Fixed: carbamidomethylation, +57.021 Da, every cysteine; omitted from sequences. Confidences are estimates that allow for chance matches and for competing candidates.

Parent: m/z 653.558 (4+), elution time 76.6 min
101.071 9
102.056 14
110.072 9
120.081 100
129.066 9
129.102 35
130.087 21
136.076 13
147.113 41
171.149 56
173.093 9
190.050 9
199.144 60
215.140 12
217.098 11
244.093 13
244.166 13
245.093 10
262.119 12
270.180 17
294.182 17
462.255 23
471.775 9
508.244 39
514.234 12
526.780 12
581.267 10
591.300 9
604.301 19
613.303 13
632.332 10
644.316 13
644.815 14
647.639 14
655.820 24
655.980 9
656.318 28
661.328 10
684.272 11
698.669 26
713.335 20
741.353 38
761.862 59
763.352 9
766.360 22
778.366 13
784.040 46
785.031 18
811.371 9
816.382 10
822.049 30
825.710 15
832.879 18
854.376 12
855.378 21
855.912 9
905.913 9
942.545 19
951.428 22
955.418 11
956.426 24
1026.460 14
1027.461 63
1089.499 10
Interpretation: FNQQQRTGEPDEEEGTFRSSIR
Chance of being right: 0.99
Lower-ranked matches: none close
Modified residues: none | Elemental formula: C108H167N35O41 | Theoretical neutral mass: 2610.2059 Da | From protein: Phospholemman (FXYD1, O00168) | Order not fixed by the main ion series: R6-E9, G15-R22
Peaks accounted for:
101.071 9 Q immonium
102.056 14 E immonium
110.072 9 ?
120.081 100 F immonium
129.066 9 ?
129.102 35 ?
130.087 21 ?
136.076 13 ?
147.113 41 ?
171.149 56 ?
173.093 9 ?
190.050 9 ?
199.144 60 ?
215.140 12 ?
217.098 11 ?
244.093 13 ?
244.166 13 ?
245.093 10 b2-NH3
262.119 12 b2
270.180 17 ?
294.182 17 ?
462.255 23 y8++
471.775 9 ?
508.244 39 y13+++
514.234 12 ?
526.780 12 y9++
581.267 10 ?
591.300 9 y10++
604.301 19 ?
613.303 13 ?
632.332 10 ?
644.316 13 ?
644.815 14 ?
647.639 14 ?
655.820 24 y11++
655.980 9 y17+++
656.318 28 y11++ isotope
661.328 10 ?
684.272 11 ?
698.669 26 y18+++
713.335 20 y12++
741.353 38 y19+++
761.862 59 y13++
763.352 9 ?
766.360 22 ?
778.366 13 ?
784.040 46 y20+++
785.031 18 ?
811.371 9 ?
816.382 10 ?
822.049 30 y21+++
825.710 15 ?
832.879 18 ?
854.376 12 ?
855.378 21 ?
855.912 9 ?
905.913 9 ?
942.545 19 ?
951.428 22 ?
955.418 11 ?
956.426 24 ?
1026.460 14 ?
1027.461 63 ?
1089.499 10 b9

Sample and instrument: organism=Homo sapiens. Protease used: trypsin. Peptides were fragmented with HCD.